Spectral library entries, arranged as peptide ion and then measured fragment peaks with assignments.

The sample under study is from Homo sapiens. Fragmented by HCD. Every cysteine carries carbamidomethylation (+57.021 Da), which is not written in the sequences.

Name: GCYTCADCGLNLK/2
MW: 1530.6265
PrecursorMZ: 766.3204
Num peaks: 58
110.071 4
121.970 3
127.086 4
129.102 7 y1-H2O
130.085 6 y1-NH3
133.043 6 imm. C(cam)
136.075 65 imm. Y
143.117 3
147.112 16 y1
166.692 3
173.081 3
190.063 14 a2
192.100 4
201.032 21
218.059 100 b2
219.059 4
237.122 15 int(YT-CO)
260.196 12 y2
265.117 18 int(YT)
288.202 4
290.111 34
323.900 4
324.098 4 int(CY)
357.213 4 y3-NH3
374.239 27 y3
381.121 15 b3
392.242 5
407.138 5 int(CYT-H2O)
425.149 4 int(CYT)
431.627 3
464.155 5 b4-H2O
482.167 12 b4
493.436 4
511.676 3
544.339 15 y5
576.261 4 y10++
622.816 5
624.181 4 b5-H2O
634.061 3
639.829 4
648.786 5 y11-H2O++
657.788 4 y11++
661.838 18
704.376 33 y6
712.944 3
734.718 6
734.842 6
749.397 3
778.282 3
819.397 24 y7
890.439 40 y8
1050.470 65 y9
1052.452 5
1147.589 3
1151.513 62 y10
1177.888 4
1314.582 25 y11
1568.970 4
How sure: 0.99

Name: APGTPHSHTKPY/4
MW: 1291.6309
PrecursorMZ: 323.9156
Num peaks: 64
110.072 20 imm. H
113.071 4
116.071 8
119.050 3
127.087 4 int(PG-CO)
129.103 15
131.082 10 int(GT-CO)
136.076 35 imm. Y
141.103 10 a2
149.024 25
155.082 15 int(PG)
159.077 10 int(GT)
166.061 3
169.098 3 b2
175.120 5
182.082 4 y1
205.086 7
207.125 4 int(PH-CO)
210.125 4
225.099 16 int(HS)
226.156 4 int(KP)
230.151 8 int(TK)
231.627 4
235.120 23 int(PH)
238.119 5 int(PGT-H2O)
239.116 4 int(HT)
245.625 4
256.130 12 int(PGT)
274.189 9
279.135 100 y2
301.654 4
308.136 2 int(SHT-H2O)
309.159 3 b4-H2O
326.147 4 int(SHT)
349.199 8 int(HTK-H2O)
357.682 4 y6-H2O++
366.689 5 y6++
367.209 4 int(HTK)
385.222 5
401.871 6
402.249 7
407.232 5 y3
407.875 2 y11+++
408.207 5
436.238 7
454.240 6 int(SHTK)
456.256 3
472.237 6
474.741 8 y8-H2O++
483.745 12 y8++
490.250 4
508.277 6 y4
544.771 4
553.776 5 y10-H2O++
554.268 2 y10-NH3++
562.781 4 y10++
591.305 4
645.343 4 y5
670.344 5
688.351 8 int(PHSHTK)
714.356 3 y6-H2O
732.372 7 y6
828.414 4
846.428 2
How sure: 0.99

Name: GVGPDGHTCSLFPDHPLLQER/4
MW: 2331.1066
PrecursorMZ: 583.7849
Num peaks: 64
171.113 4
175.119 5 y1
183.113 2
185.164 2
189.123 5
197.128 3
211.144 2
213.086 3
213.160 2
214.118 2 b3
215.139 3
219.149 2
228.135 3
242.149 2
247.143 2
289.161 2
290.169 2
318.181 6
341.220 2
350.146 3 int(PDH)
375.692 2
378.224 5 y6++
397.243 3
432.220 2 y3
446.755 4 y7++
449.196 2
450.727 2
464.189 2
538.298 2
545.302 5 y4
548.417 9
552.794 7 y9++
566.427 100
575.289 2
617.401 3
626.332 3 y10++
658.390 4 y5
674.656 2 y17+++
707.339 2
720.013 3 b20+++
720.338 4
724.394 2
726.011 9 y19+++
750.378 16
755.440 28 y6
804.399 2
806.401 2 y13++
809.422 5
849.440 2
856.924 2 y14++
863.426 2
879.429 2
880.453 9
892.505 3 y7
900.442 2
908.466 2
925.371 3
951.513 2
979.521 5
996.515 4
1007.528 2 y8
1072.455 3
1104.580 6 y9
1284.541 2
How sure: 0.99